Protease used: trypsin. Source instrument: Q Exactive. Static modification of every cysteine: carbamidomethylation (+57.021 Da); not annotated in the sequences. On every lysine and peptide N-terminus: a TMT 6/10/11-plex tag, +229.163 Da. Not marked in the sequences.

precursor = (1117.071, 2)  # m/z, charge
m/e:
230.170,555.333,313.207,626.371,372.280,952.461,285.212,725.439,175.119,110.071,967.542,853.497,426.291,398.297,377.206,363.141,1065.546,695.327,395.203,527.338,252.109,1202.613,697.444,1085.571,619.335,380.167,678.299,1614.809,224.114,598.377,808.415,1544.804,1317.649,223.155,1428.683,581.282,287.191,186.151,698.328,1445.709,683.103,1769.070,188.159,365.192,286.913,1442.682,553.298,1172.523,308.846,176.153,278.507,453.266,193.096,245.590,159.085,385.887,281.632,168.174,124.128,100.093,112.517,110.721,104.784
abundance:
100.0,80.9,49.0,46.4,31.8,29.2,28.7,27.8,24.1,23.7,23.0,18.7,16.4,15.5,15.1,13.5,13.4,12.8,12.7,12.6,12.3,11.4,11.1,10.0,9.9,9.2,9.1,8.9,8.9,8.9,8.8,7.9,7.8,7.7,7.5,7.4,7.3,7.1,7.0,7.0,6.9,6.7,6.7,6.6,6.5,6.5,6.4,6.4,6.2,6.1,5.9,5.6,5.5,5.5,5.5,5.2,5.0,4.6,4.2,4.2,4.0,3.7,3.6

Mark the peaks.
- y1+, 175.119
- y3+, 395.203
- y4+, 581.282
- y5+, 695.327
- y6+, 808.415
- y8+, 952.461
- y9+, 1065.546
- y10+, 1202.613
- y14+, 1614.809
- b1+, 377.206
- b3+, 619.335
- y5-NH3+, 678.299
- b2-CH4SO+, 426.291
- b3-CH4SO+, 555.333
- b4-CH4SO+, 626.371
- b5-CH4SO+, 725.439
- b6-CH4SO+, 853.497
- b7-CH4SO+, 967.542
- int NHI, 365.192
- int QNH, 380.167
- Imm-H, 110.071
- intact tag, 230.170

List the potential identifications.
M(ox)IEAVQNHIGSLNWGYR - near certain, 99%

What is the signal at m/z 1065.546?
The peak at m/z 1065.546 is the ion y9+, which here means the last 9 residues (IGSLNWGYR), charge 1+.

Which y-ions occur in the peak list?
y1, y3, y4, y5, y6, y8, y9, y10 and y14.